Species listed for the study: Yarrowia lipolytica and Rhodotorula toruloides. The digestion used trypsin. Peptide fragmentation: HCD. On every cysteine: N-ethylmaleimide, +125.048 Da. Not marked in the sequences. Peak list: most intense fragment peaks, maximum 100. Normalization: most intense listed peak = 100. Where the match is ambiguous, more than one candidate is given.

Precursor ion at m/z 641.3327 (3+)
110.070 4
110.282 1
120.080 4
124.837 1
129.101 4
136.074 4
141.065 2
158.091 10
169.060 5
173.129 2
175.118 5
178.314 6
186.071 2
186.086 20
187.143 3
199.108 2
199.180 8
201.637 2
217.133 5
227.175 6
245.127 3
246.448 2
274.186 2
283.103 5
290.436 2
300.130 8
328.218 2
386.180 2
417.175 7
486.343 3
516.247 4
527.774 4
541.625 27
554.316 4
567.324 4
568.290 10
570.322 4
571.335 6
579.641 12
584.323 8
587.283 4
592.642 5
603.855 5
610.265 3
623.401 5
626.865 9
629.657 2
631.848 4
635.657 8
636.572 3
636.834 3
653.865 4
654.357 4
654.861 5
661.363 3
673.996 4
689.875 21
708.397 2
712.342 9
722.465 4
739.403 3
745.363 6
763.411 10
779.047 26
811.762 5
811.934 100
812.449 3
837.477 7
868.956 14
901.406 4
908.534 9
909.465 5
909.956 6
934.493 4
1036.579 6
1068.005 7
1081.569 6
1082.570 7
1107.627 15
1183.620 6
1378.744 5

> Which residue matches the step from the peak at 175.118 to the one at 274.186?
Gap 99.068: valine (V), residue mass 99.068.

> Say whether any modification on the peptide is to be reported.
Nope.

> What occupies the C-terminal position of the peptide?
Arginine, i.e. R.

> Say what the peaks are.
immonium H 110.070 | immonium F 120.080 | a2 158.091 | b2-NH3 169.060 | y1 175.118 | b2 186.086 | internal PF-CO 217.133 | internal PF 245.127 | y2 274.186 | b3-NH3 283.103 | b3 300.130 | internal PFGD 417.175 | y4 486.343 | internal PFGDV 516.247 | y15^3 541.625 | y10^2 554.316 | y16^3 579.641 | internal PFGDVA 587.283 | y11^2 603.855 | y5 623.401 | precursor-NH3^3 635.657 | y12^2 661.363 | y13^2 689.875 | y6 722.465 | y14^2 763.411 | y15^2 811.934 | y16^2 868.956 | y8 908.534 | y9 1036.579 | y10 1107.627 | y13 1378.744

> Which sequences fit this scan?
NANPFGDVAQADVHLVVR
ID confidence: near certain, 99%